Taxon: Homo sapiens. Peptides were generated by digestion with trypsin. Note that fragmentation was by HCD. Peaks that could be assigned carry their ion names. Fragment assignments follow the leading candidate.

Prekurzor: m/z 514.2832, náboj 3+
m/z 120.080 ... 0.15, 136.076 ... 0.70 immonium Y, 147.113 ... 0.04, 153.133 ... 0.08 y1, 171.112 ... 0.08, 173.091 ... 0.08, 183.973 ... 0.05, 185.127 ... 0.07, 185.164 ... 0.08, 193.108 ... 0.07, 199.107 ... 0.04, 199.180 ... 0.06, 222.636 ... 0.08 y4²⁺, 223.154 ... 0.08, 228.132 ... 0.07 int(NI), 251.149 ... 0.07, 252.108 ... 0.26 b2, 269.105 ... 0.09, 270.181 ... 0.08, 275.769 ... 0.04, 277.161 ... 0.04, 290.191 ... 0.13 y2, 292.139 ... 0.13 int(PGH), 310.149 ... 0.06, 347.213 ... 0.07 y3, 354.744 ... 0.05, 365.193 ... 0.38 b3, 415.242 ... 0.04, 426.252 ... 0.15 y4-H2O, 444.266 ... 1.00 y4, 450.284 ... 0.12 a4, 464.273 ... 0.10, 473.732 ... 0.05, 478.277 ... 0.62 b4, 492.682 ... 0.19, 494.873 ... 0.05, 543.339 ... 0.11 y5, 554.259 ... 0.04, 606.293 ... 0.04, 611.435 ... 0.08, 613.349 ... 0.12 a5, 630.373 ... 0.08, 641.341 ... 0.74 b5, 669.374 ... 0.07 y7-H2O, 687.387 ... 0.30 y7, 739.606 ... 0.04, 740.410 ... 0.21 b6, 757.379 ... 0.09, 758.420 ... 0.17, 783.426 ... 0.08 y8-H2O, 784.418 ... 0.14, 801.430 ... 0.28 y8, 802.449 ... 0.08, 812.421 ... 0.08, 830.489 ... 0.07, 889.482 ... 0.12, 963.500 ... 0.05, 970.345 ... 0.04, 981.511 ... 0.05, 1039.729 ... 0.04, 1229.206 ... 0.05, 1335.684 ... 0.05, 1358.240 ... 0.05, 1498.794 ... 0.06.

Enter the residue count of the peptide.
Number of residues: 14.

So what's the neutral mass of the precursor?
1539.828 Da, found by subtracting 1.00728 from the m/z and multiplying the difference by 3.

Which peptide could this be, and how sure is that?
HNIIYVNGSVPGHK(+6.02) [99%]